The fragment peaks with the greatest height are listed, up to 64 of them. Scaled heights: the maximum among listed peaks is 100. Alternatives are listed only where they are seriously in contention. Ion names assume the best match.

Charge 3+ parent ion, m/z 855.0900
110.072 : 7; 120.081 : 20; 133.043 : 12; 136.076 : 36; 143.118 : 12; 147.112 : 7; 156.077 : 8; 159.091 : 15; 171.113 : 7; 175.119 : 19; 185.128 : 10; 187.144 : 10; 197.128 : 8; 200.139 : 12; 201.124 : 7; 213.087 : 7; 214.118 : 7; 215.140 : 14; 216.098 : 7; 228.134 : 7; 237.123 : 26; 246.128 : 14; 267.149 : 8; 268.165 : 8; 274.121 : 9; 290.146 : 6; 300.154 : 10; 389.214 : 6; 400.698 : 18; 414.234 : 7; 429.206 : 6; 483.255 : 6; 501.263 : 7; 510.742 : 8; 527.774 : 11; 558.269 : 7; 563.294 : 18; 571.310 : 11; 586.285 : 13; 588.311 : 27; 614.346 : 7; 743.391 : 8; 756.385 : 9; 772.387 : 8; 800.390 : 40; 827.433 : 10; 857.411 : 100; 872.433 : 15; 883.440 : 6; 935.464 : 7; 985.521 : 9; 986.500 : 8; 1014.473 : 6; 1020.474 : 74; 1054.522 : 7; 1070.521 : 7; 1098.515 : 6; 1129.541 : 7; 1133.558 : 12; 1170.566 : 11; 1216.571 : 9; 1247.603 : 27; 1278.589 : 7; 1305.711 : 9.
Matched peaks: 133.04 immonium C(cam) | 136.08 immonium Y | 143.12 internal AV-CO | 171.11 internal AV | 175.12 y1 | 187.14 a2 | 197.13 b2-H2O | 200.14 internal NL-CO | 201.12 internal SI | 213.09 internal PD | 214.12 internal VN | 215.14 b2 | 216.10 internal QS | 228.13 internal NL | 246.13 internal LC(cam)-CO | 268.17 b3-H2O | 274.12 internal LC(cam) | 290.15 y2 | 389.21 y3 | 400.70 y7(2+) | 414.23 b4 | 429.21 y8(2+) | 483.26 b5-H2O | 501.26 b5 | 510.74 y9(2+) | 588.31 y5 | 614.35 b6 | 743.39 b7 | 800.39 y7 | 857.41 y8 | 872.43 b8 | 985.52 b9 | 1020.47 y9 | 1133.56 y10 | 1247.60 y11
Best match: ITAQSIEELC(cam)AVNLYGPDAQVDR as its M+1 isotope - 90%
PTMs: carbamidomethylation on C10 | Molecular formula: C109H176N30O39S | Calculated monoisotopic mass: 2561.2432 Da | Matched intensity: 67% | Cleavages seen: 16 of 22 | Species: Homo sapiens

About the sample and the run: Species: Homo sapiens. Enzyme: trypsin. Fragmentation was done with HCD.